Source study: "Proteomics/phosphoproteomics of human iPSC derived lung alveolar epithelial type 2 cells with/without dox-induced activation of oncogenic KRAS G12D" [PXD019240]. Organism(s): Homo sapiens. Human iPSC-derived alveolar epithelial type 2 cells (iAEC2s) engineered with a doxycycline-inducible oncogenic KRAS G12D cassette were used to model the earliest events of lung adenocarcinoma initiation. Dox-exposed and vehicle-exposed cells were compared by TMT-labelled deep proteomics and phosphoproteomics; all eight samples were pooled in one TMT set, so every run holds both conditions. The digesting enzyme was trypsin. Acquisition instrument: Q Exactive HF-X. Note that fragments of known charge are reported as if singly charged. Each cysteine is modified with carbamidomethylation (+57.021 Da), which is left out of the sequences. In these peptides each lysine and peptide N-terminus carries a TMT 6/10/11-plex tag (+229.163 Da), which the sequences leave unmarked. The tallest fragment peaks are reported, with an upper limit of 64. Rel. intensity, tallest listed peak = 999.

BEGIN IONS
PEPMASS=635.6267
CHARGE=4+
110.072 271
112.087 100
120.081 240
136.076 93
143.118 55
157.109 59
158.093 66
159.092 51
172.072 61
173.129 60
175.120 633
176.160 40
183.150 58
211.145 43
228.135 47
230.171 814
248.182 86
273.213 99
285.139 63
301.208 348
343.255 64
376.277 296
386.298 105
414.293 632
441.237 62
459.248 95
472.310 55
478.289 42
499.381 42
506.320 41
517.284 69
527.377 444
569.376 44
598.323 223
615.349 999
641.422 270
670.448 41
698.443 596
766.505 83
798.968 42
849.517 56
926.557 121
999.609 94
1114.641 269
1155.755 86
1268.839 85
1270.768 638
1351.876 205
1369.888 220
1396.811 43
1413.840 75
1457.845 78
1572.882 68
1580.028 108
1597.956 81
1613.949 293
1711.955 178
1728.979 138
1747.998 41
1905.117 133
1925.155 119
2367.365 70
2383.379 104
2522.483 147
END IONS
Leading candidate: AILNGIDSINKVLDHFRR
Chance of being right: 0.99
Precursor mass error: -0.9 ppm
Neutral mass: 2538.478 Da
Residues whose order the peaks leave open: S8-I9, N10-D14, F16-R17
Peak identities:
immonium H	110.07
immonium R-NH3	112.09
immonium F	120.08
y1-H2O	157.11
y1-NH3	158.09
internal-NG	172.07
y1	175.12
internal-LN	228.14
intact tag	230.17
a1	273.21
b1	301.21
a2	386.30
b2	414.29
internal-HFR	441.24
internal-NK	472.31
y3	478.29
a3	499.38
b3	527.38
y4-NH3	598.32
y4	615.35
b4	641.42
a5	670.45
b5	698.44
y11-NH3^2	798.97
b7	926.56
y9-NH3	1396.81
y9	1413.84
y11	1613.95
y12-NH3	1711.96
y12	1728.98
b14	1925.16